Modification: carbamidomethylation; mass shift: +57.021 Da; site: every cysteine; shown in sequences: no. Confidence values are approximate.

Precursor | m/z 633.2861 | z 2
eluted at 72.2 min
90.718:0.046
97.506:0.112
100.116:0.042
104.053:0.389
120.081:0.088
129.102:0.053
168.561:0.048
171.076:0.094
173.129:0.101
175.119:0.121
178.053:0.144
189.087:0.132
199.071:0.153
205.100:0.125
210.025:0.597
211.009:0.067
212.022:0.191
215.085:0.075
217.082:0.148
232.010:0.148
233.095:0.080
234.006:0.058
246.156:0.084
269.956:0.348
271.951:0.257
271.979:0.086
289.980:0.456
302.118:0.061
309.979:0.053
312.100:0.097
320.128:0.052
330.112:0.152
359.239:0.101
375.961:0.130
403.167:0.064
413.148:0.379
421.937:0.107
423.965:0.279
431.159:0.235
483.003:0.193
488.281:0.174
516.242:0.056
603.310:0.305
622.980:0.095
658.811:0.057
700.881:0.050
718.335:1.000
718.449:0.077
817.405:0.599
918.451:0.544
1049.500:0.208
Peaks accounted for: 104.053 -> immonium M, 175.119 -> y1, 189.087 -> a2, 199.071 -> b2-H2O, 205.100 -> internal-MT-CO, 215.085 -> internal-MT-H2O, 217.082 -> b2, 233.095 -> internal-MT, 246.156 -> y2, 320.128 -> a3, 330.112 -> b3-H2O, 359.239 -> y3, 431.159 -> b4-H2O, 488.281 -> y4, 516.242 -> y9-H2O++, 603.310 -> y5, 718.335 -> y6, 817.405 -> y7, 918.451 -> y8, 1049.500 -> y9
Interpretation: ESMTVDDEIAR
Match confidence: 0.99
PTMs: none
Formula: C50H84N14O22S
Mass error: -2.3 ppm
Share of listed intensity explained: 51%

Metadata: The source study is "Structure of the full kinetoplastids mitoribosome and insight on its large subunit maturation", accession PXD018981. Organisms in this study: Leishmania tarentolae and Trypanosoma cruzi cruzi. Proteolytic enzyme: trypsin. The instrument in this experiment was Q Exactive.